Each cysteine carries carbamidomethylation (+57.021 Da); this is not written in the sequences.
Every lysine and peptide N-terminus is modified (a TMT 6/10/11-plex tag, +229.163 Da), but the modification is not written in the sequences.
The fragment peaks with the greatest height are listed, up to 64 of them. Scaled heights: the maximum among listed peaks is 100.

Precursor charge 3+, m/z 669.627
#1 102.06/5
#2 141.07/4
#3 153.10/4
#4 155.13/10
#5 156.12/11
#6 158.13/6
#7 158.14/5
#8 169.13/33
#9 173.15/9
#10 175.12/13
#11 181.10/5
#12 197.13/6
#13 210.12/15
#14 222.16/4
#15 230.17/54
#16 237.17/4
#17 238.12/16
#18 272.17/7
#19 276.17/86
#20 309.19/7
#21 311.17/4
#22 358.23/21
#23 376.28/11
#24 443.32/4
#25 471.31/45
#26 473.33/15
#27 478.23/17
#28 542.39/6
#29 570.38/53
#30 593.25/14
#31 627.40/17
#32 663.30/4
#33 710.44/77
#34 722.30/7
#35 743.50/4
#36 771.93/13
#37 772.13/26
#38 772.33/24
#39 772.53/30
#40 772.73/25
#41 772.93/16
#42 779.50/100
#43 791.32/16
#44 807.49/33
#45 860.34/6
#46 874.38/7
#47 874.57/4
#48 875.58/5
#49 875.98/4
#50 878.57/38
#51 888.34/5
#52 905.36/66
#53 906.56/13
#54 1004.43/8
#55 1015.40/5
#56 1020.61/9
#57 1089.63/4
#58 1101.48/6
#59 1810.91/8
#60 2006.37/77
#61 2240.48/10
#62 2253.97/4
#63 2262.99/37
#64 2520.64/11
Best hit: QIVGT[+79.9663]PVNS[+79.9663]EDSDTR [0.99]
Elemental formula: C73[13C]4H130N21[15N]O36P2; Calculated monoisotopic mass: 2005.8598 Da; Explained intensity: 50%; Bonds covered: 9 of 14; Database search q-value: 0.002; Source protein: Deoxynucleotidyltransferase terminal-interacting protein 2 (DNTTIP2, Q5QJE6); Organism: Homo sapiens; Precursor neutral mass: 2005.859 Da; Residues the ladder does not order: T5-S9, S12-D13
Peak annotations: {"Imm-E": 102.06, "int. PV-CO": 169.13, "y1": 175.12, "int. PV": 197.13, "whole tag": 230.17, "y2": 276.17, "int. PVN": 311.17, "b1": 358.23, "a2": 443.32, "b2": 471.31, "y4": 478.23, "a3": 542.39, "b3": 570.38, "y5": 593.25, "b4": 627.40, "b5-H3PO4": 710.44, "y6": 722.30, "y7-H3PO4": 791.32, "b6-H3PO4": 807.49, "y8-H3PO4": 905.36, "b7-H3PO4": 906.56, "y9-H3PO4": 1004.43, "b8-H3PO4": 1020.61, "y10-H3PO4": 1101.48}

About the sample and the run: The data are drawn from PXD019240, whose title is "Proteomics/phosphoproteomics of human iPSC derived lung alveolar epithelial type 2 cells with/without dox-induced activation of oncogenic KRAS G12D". Sample: Homo sapiens. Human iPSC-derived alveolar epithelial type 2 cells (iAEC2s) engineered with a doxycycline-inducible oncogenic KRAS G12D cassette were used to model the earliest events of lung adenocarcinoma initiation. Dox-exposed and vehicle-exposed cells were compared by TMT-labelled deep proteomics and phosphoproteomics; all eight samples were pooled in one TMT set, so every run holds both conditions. Recorded for this sample: strain: iPSC line with NKX2-1 GFP and SFTPC tdTomato reporters; material: iPSC-derived alveolar epithelial type 2 cells; genotype: doxycycline-inducible KRAS G12D in AAVS1; extract: phosphopeptide enrichment; tmt mix: doxycycline vs vehicle. Enzyme: trypsin. Mass spectrometer: Q Exactive HF-X. Multiply charged fragments may be listed at their singly charged m/z, since the data were charge-deconvoluted.